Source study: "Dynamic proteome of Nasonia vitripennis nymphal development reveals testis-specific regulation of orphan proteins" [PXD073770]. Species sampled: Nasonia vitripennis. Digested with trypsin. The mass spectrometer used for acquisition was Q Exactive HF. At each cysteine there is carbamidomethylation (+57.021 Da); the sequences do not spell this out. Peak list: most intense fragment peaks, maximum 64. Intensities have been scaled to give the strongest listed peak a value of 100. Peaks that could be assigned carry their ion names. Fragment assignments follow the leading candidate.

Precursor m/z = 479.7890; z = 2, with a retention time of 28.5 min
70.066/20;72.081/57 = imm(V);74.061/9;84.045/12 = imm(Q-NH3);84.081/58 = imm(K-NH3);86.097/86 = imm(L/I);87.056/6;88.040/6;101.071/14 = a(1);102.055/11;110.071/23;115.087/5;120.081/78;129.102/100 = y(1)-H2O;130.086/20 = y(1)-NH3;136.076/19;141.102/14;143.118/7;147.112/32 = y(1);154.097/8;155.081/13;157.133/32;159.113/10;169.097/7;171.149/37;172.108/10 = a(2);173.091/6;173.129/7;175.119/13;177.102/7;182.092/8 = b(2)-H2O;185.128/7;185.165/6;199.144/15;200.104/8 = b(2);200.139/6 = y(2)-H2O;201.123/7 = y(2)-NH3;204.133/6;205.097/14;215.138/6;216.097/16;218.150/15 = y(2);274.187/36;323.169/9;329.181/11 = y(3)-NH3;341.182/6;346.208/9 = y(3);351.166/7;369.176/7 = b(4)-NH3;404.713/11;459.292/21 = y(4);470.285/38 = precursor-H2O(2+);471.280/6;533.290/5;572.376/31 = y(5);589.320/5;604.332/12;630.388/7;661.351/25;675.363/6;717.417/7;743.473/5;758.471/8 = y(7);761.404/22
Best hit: QASVIIQAK selected as M+1 (confidence 0.85); TNLKLDVR (confidence 0.10)
More than one peptide fits the precursor and some of the fragments.
Molecular formula: C42H76N12O13; Monoisotopic mass: 956.5655 Da; Matched intensity: 49%; Order taken from the database: Q1-A2, S3-V4